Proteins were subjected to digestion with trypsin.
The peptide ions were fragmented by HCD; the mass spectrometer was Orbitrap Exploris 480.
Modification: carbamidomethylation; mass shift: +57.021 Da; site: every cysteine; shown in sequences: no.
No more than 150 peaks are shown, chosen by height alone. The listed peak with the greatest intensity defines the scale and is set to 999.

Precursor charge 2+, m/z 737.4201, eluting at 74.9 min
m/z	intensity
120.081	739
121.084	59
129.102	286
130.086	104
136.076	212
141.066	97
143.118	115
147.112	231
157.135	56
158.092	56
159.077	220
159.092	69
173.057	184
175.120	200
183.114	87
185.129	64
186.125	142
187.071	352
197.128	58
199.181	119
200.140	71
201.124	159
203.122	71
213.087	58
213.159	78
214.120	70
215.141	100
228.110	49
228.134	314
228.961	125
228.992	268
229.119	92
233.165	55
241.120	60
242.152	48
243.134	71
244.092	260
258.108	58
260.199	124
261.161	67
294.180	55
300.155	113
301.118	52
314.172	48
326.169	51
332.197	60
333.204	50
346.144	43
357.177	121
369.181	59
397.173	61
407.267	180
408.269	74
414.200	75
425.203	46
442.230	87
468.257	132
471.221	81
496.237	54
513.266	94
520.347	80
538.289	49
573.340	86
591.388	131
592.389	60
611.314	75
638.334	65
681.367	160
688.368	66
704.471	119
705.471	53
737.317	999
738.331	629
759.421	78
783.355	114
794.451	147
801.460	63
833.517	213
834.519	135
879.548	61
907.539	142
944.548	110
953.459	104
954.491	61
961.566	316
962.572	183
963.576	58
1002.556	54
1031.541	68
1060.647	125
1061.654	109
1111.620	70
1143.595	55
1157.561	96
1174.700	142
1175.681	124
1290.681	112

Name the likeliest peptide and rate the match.
GEINIQDIALFLK
Probability correct: 99%

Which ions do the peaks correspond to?
120.081	imm. F
121.084	imm. F 13C
129.102	y1-H2O
130.086	y1-NH3
147.112	y1
159.077	a2
187.071	b2
260.199	y2
300.155	b3
332.197	internal-ALF
357.177	internal-EIN
397.173	b4-NH3
407.267	y3
408.269	y3 13C
414.200	b4
471.221	internal-NIQD
520.347	y4
591.388	y5
592.389	y5 13C
704.471	y6
705.471	y6 13C
954.491	b9
1060.647	y9
1061.654	y9 13C
1174.700	y10

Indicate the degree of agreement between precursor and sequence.
Calculated m/z 737.4192 implies an error of +1.2 ppm.

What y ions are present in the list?
y1, y2, y3, y4, y5, y6, y9 and y10.

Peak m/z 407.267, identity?
m/z 407.267 represents y3, namely the last 3 residues (FLK), charge 1+.